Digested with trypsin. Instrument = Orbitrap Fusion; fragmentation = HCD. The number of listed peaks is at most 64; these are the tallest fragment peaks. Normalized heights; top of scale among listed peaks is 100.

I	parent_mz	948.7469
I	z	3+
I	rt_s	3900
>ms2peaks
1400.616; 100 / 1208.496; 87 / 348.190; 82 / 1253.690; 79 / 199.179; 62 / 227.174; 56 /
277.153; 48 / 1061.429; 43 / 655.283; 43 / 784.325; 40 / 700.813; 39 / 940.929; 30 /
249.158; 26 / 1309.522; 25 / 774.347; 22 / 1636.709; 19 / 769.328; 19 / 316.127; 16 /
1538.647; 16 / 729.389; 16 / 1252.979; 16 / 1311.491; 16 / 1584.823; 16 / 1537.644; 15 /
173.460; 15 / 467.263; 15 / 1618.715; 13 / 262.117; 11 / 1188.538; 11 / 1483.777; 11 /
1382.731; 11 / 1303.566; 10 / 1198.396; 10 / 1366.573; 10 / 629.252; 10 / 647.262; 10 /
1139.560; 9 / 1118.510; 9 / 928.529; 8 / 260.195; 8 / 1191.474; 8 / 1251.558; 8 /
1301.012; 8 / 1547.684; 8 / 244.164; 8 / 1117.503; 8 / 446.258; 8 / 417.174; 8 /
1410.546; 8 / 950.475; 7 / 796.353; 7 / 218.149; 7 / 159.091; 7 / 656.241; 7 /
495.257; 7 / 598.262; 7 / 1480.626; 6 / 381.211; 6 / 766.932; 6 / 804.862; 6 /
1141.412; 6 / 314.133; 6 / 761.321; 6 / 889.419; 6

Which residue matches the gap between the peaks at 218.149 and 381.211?
gap=163.062; residue=tyrosine (Y); residue mass=163.063

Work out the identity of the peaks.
{"159.09": "Imm-W", "199.18": "a2", "218.15": "y2", "227.17": "b2", "262.12": "int FN", "381.21": "y3", "598.26": "y5", "655.28": "y6", "769.33": "b14++", "784.33": "y7", "1061.43": "y9", "1118.51": "b10-H2O", "1191.47": "y10-NH3", "1208.50": "y10", "1251.56": "b11", "1252.98": "y22++", "1301.01": "y23-NH3++", "1309.52": "y23++", "1366.57": "b12", "1480.63": "b13", "1537.64": "b14", "1538.65": "b14 isotope", "1618.72": "b15-H2O", "1636.71": "b15"}

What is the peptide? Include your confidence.
1. LLIGDDEHGWDDNGVFNYEGGC(cam)YAK (confidence 99%)